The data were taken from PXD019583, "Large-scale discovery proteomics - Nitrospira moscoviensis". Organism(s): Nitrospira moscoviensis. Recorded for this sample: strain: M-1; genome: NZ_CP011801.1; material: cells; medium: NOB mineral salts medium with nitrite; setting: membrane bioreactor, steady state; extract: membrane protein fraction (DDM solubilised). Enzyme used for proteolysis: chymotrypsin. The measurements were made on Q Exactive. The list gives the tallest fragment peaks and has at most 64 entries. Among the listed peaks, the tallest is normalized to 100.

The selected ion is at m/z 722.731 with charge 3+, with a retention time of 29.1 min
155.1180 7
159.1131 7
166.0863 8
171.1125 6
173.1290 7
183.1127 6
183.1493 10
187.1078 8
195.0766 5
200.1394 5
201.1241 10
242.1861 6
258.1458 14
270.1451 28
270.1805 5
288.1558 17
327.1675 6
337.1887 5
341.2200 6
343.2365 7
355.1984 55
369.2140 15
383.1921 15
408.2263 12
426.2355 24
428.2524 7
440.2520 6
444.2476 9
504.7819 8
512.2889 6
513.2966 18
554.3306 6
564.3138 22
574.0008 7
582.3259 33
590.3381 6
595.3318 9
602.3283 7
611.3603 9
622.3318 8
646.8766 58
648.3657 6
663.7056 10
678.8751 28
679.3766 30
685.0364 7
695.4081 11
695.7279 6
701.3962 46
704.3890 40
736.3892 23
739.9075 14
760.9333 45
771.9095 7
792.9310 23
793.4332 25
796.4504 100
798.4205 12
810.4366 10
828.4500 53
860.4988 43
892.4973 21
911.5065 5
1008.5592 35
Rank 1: [-17.0265]-QTGIKAIDAM[+15.9949]IPIGRGQREL [probable]
PTMs: cyclisation to pyroglutamate on the N-terminus and oxidation on M10
Molecular formula: C93H160N28O29S
Calculated mass: 2165.1627 Da
Explained intensity: 72%
Bonds covered: 8 of 19
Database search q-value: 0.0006
Protein match: ATP synthase subunit alpha (atpA, A0A0K2G725)
Position in protein: 147-166
Species: Nitrospira moscoviensis
Order not fixed by the main ion series: Q1-I4, A9-I11, P12-I13, G14-R15, G16-L20
Labelled peaks: b2-H2O+ = 195.0766 | a4+ = 355.1984 | b4+ = 383.1921 | y7++ = 408.2263 | internal KAID = 428.2524 | y9-NH3++ = 504.7819 | y9++ = 513.2966 | a6+ = 554.3306 | b6-H2O+ = 564.3138 | b6+ = 582.3259 | y5+ = 602.3283 | y12-CH4SO++ = 646.8766 | y12++ = 678.8751 | y12++ isotope = 679.3766 | b7+ = 695.4081 | precursor-CH4SO+++ = 701.3962 | y13-CH4SO++ = 704.3890 | y13++ = 736.3892 | y14-CH4SO++ = 760.9333 | y14++ = 792.9310 | y14++ isotope = 793.4332 | y15-CH4SO++ = 796.4504 | y7-NH3+ = 798.4205 | b8+ = 810.4366 | y15++ = 828.4500 | y16-CH4SO++ = 860.4988 | y16++ = 892.4973 | y8-NH3+ = 911.5065 | y9-NH3+ = 1008.5592